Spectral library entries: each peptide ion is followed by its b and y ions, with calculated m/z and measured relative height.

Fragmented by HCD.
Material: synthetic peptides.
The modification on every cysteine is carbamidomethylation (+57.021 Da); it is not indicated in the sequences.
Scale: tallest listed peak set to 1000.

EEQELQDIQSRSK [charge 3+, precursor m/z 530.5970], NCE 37
147.113 = 40 [y1]
234.145 = 80 [y2]
239.143 = 20 [y4²⁺]
259.092 = 70 [b2]
303.172 = 60 [y5²⁺]
359.714 = 170 [y6²⁺]
387.151 = 40 [b3]
390.246 = 80 [y3]
417.227 = 170 [y7²⁺]
477.278 = 510 [y4]
481.257 = 260 [y8²⁺]
516.194 = 40 [b4]
537.799 = 280 [y9²⁺]
602.320 = 150 [y10²⁺]
605.337 = 1000 [y5]
629.278 = 20 [b5]
666.349 = 40 [y11²⁺]
718.421 = 480 [y6]
833.448 = 720 [y7]
961.506 = 270 [y8]
1074.590 = 90 [y9]

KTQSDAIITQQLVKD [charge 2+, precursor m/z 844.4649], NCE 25
262.140 = 1000 [y2]
361.208 = 250 [y3]
560.267 = 250 [b5]
607.822 = 500 [b11²⁺]
664.364 = 250 [b12²⁺]
744.389 = 500 [b7]
831.457 = 500 [y7]
857.473 = 500 [b8]
944.541 = 500 [y8]

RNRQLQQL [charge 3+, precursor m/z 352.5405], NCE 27
132.102 = 220 [y1]
214.130 = 30 [b3²⁺]
278.159 = 310 [b4²⁺]
334.701 = 870 [b5²⁺]
398.730 = 1000 [b6²⁺]
427.252 = 40 [b3]
462.760 = 410 [b7²⁺]
501.303 = 100 [y4]

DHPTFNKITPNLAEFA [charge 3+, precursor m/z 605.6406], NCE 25
237.123 = 430 [y2]
253.093 = 260 [b2]
366.166 = 30 [y3]
477.246 = 10 [b8²⁺]
527.769 = 40 [b9²⁺]
598.262 = 10 [b5]
633.317 = 170 [b11²⁺]
689.859 = 230 [b12²⁺]
712.305 = 20 [b6]
725.378 = 240 [b13²⁺]
761.383 = 20 [y7]
789.899 = 1000 [b14²⁺]
840.400 = 10 [b7]
863.433 = 120 [b15²⁺]
1054.532 = 30 [b9]

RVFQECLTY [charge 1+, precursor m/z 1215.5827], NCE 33
256.177 = 200 [b2]
403.245 = 140 [b3]
531.304 = 250 [b4]
660.346 = 1000 [b5]
820.377 = 260 [b6]
933.461 = 230 [b7]
1034.509 = 540 [b8]

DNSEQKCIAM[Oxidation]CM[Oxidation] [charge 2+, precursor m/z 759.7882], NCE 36
166.053 = 320 [y1]
230.077 = 240 [b2]
317.109 = 80 [b3]
326.084 = 1000 [y2]
446.152 = 60 [b4]
473.119 = 260 [y3]
544.156 = 130 [y4]
574.210 = 60 [b5]
657.240 = 10 [y5]
702.305 = 30 [b6]
862.336 = 110 [b7]
945.366 = 40 [y7]
975.420 = 60 [b8]
1046.457 = 40 [b9]
1073.425 = 20 [y8]
1193.493 = 10 [b10]